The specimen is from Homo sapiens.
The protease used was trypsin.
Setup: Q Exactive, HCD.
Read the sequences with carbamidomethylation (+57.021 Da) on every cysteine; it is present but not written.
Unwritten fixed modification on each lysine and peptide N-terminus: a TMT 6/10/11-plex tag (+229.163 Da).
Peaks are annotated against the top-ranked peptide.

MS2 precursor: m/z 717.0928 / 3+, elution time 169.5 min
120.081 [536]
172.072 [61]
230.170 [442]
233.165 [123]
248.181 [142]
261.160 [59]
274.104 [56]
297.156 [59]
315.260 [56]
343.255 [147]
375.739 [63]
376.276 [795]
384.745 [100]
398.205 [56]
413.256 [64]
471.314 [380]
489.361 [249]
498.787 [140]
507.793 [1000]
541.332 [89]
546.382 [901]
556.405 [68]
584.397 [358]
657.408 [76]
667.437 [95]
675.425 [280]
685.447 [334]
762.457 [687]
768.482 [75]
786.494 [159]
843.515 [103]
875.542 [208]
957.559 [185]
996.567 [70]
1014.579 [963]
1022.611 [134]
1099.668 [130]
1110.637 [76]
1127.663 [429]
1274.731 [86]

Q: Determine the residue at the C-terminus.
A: Residue: lysine (K).

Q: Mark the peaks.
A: 376.276 = y1, 489.361 = y2, 546.382 = y3, 675.425 = y4, 762.457 = y5, 875.542 = y6, 1022.611 = y7, 343.255 = b1, 471.314 = b2, 584.397 = b3, 685.447 = b4, 786.494 = b5, 843.515 = b6, 957.559 = b7, 1014.579 = b8, 1127.663 = b9, 1274.731 = b10, 657.408 = y4-18, 667.437 = b4-18, 768.482 = b5-18, 996.567 = b8-18, 1110.637 = b9-17, 315.260 = a1, 556.405 = a3, 1099.668 = a9, 172.072 = int(GN), 233.165 = int(LF-28), 261.160 = int(LF), 274.104 = int(SEG), 120.081 = imm F, 230.170 = tag ion

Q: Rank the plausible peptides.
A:
- LQLTTGNGLFLSEGLK | 99%